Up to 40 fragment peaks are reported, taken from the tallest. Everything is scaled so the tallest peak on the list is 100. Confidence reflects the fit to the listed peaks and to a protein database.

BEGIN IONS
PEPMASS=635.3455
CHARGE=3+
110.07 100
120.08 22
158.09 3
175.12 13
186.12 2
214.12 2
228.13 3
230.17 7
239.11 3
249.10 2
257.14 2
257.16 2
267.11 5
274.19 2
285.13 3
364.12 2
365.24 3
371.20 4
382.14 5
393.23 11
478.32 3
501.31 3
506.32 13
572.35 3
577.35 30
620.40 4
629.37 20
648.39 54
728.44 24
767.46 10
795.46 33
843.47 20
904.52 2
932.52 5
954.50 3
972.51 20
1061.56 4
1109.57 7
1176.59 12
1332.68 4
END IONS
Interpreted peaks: y1+ at 175.12, y2+ at 274.19, y4+ at 501.31, y5+ at 572.35, y6+ at 629.37, y7+ at 728.44, y8+ at 843.47, y9+ at 972.51, y10+ at 1109.57, b1+ at 393.23, b2+ at 506.32, b3+ at 577.35, b4+ at 648.39, b5+ at 795.46, b6+ at 932.52, b7+ at 1061.56, b8+ at 1176.59, b10+ at 1332.68, y1-NH3+ at 158.09, y2-NH3+ at 257.16, y3-NH3+ at 371.20, y9-H2O+ at 954.50, a1+ at 365.24, a2+ at 478.32, a4+ at 620.40, a5+ at 767.46, a6+ at 904.52, int. NV-CO at 186.12, int. NV at 214.12, int. LN at 228.13, int. HE-CO at 239.11, int. HE-H2O at 249.10, int. FH-CO at 257.14, int. HE at 267.11, int. FH at 285.13, int. HED-H2O at 364.12, int. HED at 382.14, imm. H at 110.07, imm. F at 120.08, tag ion at 230.17
First choice: [+229.1629]-YIAAFHEDVGALNVR
Estimated confidence: firm, 99%
Modifications: a TMT 6/10/11-plex tag on the N-terminus; Calculated mass: 1903.0155 Da; Backbone bonds with an ion: 13 of 14; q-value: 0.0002; Protein's organism: Staphylococcus aureus

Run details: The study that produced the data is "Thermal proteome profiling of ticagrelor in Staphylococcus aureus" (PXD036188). Organism(s): Staphylococcus aureus. Conditions of this sample: tmt mix: ticagrelor doses and temperatures (2D thermal proteome profiling). Digestion enzyme: trypsin. Data acquired on Q Exactive.